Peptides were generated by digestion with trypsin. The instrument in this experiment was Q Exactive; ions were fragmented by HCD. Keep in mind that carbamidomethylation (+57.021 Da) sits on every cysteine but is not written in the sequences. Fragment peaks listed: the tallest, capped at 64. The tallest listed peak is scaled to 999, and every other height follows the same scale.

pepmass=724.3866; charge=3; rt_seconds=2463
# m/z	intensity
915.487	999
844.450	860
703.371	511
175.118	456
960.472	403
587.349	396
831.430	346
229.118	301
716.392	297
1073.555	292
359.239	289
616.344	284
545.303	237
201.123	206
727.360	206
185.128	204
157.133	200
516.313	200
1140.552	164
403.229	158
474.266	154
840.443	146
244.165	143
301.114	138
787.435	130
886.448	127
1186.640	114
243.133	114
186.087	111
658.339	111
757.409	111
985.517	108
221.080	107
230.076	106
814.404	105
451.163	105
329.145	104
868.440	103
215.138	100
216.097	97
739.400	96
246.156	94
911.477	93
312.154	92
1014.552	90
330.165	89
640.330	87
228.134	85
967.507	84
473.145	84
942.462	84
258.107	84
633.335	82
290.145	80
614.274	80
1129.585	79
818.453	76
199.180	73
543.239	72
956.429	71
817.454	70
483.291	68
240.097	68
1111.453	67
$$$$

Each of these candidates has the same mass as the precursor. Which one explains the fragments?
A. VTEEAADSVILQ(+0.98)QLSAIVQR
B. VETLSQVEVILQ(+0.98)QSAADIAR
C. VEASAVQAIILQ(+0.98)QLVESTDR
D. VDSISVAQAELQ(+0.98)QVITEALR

It is B, VETLSQVEVILQ(+0.98)QSAADIAR. Match counts for b and y ions: 3 for A, 17 for B, 3 for C and 2 for D.

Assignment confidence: confident
Interpreted peaks:
y1: 175.118
y2: 246.156
y3: 359.239
y4: 474.266
y5: 545.303
y6: 616.344
y7: 703.371
y8: 831.430
y9: 960.472
y10: 1073.555
y11: 1186.640
b2: 229.118
b3: 330.165
b6: 658.339
b7: 757.409
b8: 886.448
b9: 985.517
y8-NH3: 814.404
y9-H2O: 942.462
b3-H2O: 312.154
b6-H2O: 640.330
b7-H2O: 739.400
b8-H2O: 868.440
b9-H2O: 967.507
a2: 201.123
int IA-CO: 157.133
int IA: 185.128
int TL: 215.138
int SQ: 216.097
int QV: 228.134
int LQ(+0.98): 243.133
int Q(+0.98)Q: 258.107